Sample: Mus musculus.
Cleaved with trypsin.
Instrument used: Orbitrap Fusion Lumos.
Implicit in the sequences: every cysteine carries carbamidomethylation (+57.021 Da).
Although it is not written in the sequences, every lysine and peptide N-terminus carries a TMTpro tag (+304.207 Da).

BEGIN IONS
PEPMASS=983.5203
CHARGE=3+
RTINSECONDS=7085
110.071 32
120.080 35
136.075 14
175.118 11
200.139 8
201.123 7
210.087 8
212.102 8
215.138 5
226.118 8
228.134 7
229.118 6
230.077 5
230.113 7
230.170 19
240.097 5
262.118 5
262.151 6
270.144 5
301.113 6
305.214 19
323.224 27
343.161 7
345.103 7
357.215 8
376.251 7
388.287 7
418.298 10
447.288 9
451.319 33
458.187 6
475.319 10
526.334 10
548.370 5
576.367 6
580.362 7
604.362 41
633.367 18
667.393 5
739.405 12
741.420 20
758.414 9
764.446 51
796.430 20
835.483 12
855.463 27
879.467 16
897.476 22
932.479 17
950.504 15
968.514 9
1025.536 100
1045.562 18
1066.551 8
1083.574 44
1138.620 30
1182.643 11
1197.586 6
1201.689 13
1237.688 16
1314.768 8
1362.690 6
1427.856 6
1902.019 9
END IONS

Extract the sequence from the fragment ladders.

The precursor, m/z 983.5203 with charge state 3+, has neutral mass 2947.539 Da.

From a start of water plus a proton (19.018), the y ions read from the C-terminal end:
y1 451.319: +432.301 = K(+304.21)
y2 580.362: +129.043 = E
y3 667.393: +87.031 = S
y4 764.446: +97.053 = P
y5 835.483: +71.037 = A
y? 1197.586: +362.103 = an open gap
Whole peptide (MH+) minus the last y ion: 1750.96 = an open gap

The b series goes from the N-terminus, and its starting value is a proton (1.007):
b1 376.251: +375.244 = A with the terminal +304.21
b2 447.288: +71.037 = A
b3 633.367: +186.079 = W
b4 796.430: +163.063 = Y
b5 897.476: +101.046 = T
b6 968.514: +71.038 = A
b7 1025.536: +57.022 = G
b8 1138.620: +113.084 = L/I
b9 1237.688: +99.068 = V

Across the two ladders, b 1237.688 to the complement of y 1197.586: 514.28 = an open gap

Partial sequence: AAWYTAGLV[514.28 Da][362.103 Da]APSEK. Any L could be I.

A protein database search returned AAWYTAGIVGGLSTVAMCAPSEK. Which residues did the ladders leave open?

GGLSTV weighs 514.275, for the gap of 514.28.
AMC(+57.02) weighs 362.108, for the gap of 362.103.
Calculated mass 2947.543 Da; observed 2947.539 Da.

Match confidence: 0.98
Assignments:
m/z 451.319: y1
m/z 580.362: y2
m/z 667.393: y3
m/z 764.446: y4
m/z 835.483: y5
m/z 1197.586: y8
m/z 376.251: b1
m/z 447.288: b2
m/z 633.367: b3
m/z 796.430: b4
m/z 897.476: b5
m/z 968.514: b6
m/z 1025.536: b7
m/z 1138.620: b8
m/z 1237.688: b9
m/z 879.467: b5-18
m/z 950.504: b6-18
m/z 201.123: LS internal
m/z 212.102: TAG-18 internal
m/z 228.134: GGL internal
m/z 230.113: TAG internal
m/z 136.075: Imm-Y
m/z 305.214: whole tag